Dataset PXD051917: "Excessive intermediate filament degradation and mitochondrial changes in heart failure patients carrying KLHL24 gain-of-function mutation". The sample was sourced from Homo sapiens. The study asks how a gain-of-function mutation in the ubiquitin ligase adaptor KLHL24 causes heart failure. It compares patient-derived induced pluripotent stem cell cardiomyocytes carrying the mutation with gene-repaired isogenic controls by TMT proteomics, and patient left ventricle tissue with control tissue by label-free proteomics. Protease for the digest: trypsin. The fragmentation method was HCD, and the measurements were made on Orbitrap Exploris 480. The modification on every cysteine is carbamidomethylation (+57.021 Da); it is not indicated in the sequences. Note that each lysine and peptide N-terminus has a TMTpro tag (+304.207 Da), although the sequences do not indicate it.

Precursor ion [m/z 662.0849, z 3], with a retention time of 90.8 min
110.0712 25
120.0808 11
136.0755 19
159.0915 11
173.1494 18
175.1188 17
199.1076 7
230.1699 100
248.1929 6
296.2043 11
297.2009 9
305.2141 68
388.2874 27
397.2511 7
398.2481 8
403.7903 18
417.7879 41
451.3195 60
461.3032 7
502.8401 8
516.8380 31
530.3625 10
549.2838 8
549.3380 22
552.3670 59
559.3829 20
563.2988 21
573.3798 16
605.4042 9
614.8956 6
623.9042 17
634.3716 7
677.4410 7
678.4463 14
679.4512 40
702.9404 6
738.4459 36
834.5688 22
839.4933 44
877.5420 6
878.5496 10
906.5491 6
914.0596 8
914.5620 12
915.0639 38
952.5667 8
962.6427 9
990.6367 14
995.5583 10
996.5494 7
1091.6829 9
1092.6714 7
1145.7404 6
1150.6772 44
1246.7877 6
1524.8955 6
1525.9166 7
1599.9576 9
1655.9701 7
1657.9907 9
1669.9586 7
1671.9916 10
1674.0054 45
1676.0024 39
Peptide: PKPTITWTK
Certainty: very strong, 99%
Competing matches: n/a
Mods: only the fixed ones
Backbone bonds with an ion: 6 of 8
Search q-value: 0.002
Residues whose order the peaks leave open: P1-K2, P3-T4
What each peak is: y1 at 451.3195, y2 at 552.3670, y3 at 738.4459, y4 at 839.4933, y7 at 1150.6772, b2 at 834.5688, b2++ at 417.7879, b4++ at 516.8380, b5++ at 573.3798, b6++ at 623.9042, b6-H2O++ at 614.8956, imm W at 159.0915, intact tag at 305.2141